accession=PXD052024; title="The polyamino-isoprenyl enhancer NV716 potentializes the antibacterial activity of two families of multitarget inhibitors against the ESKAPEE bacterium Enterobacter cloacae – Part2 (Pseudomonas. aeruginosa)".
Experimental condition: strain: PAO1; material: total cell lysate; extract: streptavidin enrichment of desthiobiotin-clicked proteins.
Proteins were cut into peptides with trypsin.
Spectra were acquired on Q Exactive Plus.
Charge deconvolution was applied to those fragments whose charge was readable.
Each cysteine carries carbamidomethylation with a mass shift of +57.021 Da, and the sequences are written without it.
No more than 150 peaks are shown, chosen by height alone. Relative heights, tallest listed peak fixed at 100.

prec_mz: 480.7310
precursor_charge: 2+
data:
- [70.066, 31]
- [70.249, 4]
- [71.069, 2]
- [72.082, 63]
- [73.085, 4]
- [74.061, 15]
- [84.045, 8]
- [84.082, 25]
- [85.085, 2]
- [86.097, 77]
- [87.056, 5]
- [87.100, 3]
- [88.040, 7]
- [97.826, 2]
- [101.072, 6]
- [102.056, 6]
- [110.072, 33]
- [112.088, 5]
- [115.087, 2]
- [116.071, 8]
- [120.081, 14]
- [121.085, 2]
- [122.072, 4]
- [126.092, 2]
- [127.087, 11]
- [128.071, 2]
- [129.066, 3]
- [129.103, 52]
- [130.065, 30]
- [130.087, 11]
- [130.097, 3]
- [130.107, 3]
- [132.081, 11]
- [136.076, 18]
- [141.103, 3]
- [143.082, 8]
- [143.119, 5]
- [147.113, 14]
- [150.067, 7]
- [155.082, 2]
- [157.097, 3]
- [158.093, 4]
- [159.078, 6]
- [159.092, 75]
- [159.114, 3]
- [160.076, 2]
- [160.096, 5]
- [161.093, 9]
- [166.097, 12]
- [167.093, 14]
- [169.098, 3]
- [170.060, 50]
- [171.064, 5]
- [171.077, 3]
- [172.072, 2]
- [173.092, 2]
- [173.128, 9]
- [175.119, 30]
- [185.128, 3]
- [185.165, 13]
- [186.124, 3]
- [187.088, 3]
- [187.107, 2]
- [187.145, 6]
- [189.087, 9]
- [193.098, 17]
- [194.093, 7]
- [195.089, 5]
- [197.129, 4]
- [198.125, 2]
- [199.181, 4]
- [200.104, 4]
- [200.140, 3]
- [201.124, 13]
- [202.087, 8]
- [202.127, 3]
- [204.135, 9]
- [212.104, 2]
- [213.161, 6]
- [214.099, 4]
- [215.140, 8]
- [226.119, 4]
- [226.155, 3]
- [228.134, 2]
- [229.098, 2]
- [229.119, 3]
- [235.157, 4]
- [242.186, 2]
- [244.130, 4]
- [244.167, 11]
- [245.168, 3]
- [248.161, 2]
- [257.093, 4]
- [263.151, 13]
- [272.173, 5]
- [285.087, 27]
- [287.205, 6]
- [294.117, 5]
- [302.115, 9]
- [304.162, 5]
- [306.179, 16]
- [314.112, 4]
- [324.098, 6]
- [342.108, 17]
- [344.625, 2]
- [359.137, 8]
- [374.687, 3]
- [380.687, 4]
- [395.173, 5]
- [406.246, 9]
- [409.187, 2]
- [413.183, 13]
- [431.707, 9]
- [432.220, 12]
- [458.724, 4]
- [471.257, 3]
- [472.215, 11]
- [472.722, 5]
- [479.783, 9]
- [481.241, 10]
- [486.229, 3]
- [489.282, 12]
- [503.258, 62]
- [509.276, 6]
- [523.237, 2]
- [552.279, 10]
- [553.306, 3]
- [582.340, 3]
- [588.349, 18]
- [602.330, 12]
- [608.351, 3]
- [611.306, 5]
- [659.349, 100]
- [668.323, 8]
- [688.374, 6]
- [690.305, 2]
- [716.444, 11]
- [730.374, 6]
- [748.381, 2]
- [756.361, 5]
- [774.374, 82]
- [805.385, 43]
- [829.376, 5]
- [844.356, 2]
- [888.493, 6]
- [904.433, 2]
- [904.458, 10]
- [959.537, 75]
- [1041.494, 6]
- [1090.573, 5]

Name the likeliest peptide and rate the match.
WDGVAQER
Estimated confidence: high, 99%

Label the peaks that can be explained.
V immonium 72.082
V immonium isotope 73.085
E-H2O immonium 84.045
D immonium 88.040
Q immonium 101.072
E immonium 102.056
R-NH3 immonium 112.088
y1-NH3 158.093
W immonium 159.092
W immonium isotope 160.096
y1 175.119
int GVA 228.134
b2 302.115
y2 304.162
b3 359.137
y3 432.220
precursor-NH3^2+ 472.215
y4-NH3 486.229
y4 503.258
y5 602.330
y6 659.349
y7-H2O 756.361
y7 774.374

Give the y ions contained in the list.
y1, y2, y3, y4, y5, y6 and y7.

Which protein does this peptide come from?
Alpha/beta hydrolase (CAZ10_03630, A0A1Y0GR49), residues 195 to 202; it is shared, with other genes numbering 5.

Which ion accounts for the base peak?
The identity of the m/z 659.349 peak is y6: the last 6 residues (GVAQER), charge 1+.